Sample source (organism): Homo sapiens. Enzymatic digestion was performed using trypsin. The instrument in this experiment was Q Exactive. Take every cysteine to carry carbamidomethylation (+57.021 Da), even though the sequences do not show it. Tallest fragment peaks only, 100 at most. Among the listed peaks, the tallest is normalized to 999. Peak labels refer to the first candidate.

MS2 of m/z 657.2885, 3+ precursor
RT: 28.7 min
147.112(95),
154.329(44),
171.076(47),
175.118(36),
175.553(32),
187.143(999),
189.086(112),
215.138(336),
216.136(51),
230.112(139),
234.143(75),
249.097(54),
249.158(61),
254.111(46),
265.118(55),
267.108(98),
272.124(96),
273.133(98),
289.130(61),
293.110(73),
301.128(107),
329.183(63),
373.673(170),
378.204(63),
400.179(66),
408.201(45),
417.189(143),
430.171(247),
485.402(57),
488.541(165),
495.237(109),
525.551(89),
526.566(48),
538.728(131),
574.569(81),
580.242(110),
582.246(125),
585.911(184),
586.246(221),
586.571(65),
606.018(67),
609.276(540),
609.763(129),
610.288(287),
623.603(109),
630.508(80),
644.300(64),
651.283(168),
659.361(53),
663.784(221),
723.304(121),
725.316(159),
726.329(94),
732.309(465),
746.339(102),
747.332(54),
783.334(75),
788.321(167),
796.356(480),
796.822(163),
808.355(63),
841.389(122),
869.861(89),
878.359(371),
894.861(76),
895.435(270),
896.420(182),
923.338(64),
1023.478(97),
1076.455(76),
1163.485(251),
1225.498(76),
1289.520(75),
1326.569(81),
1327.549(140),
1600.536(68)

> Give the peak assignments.
m/z 147.112: y1 +K
m/z 234.143: y2 +S
m/z 408.201: y4 +SS
m/z 495.237: y5 +S
m/z 609.276: y6 +N
m/z 746.339: y7 +H
m/z 373.673: y7^2
m/z 417.189: y8^2 +S
m/z 1076.455: y11 +GGE
m/z 538.728: y11^2
m/z 1163.485: y12 +S
m/z 582.246: y12^2
m/z 663.784: y13^2 +Y
m/z 732.309: y14^2 +H
m/z 796.822: y15^2 +E
m/z 878.359: y16^2 +Y
m/z 585.911: y16^3
m/z 623.603: y17^3 +L
m/z 215.138: b2 +TL
m/z 378.204: b3 +Y
m/z 644.300: b5 +EH
m/z 216.136: y2-H2O
m/z 723.304: y14-H2O^2
m/z 788.321: y15-NH3^2
m/z 187.143: a2
m/z 651.283: precursor-H2O^3
m/z 249.097: int. EH-H2O
m/z 265.118: int. YE-CO
m/z 267.108: int. EH
m/z 273.133: int. HY-CO
m/z 293.110: int. YE
m/z 301.128: int. HY
m/z 430.171: int. YEH
m/z 586.246: y16^3 iso1

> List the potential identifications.
TLYEHYSGGESHNSSSSK (0.99)